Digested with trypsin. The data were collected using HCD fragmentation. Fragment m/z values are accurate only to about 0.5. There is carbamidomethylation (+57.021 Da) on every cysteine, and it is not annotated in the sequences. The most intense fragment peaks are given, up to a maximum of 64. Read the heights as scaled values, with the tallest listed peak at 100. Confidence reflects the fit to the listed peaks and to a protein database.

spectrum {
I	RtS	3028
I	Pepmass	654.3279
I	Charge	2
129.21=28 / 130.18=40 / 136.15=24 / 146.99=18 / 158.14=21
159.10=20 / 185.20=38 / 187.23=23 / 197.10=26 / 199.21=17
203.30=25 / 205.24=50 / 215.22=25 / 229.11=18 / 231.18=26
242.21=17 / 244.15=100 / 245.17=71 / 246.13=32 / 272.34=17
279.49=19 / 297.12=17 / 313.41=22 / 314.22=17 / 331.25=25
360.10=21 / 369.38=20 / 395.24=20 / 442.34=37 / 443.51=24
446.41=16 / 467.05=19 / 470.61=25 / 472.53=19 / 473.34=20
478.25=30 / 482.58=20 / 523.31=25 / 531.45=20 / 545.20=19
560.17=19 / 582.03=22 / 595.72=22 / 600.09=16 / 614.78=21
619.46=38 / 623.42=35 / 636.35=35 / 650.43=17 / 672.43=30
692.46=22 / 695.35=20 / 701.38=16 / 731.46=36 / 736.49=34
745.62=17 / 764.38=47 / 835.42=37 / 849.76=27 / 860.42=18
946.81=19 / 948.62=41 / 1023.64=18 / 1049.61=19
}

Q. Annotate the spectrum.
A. 146.99: y1+ +K; 244.15: y2+ +P; 331.25: y3+ +S; 764.38: y7+; 835.42: y8+ +A; 948.62: y9+ +I; 231.18: b2+ +TE; 360.10: b3+ +E; 473.34: b4+ +I; 129.21: y1-H2O+

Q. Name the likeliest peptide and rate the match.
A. TEEIAGFQTSPK (prob. 99%)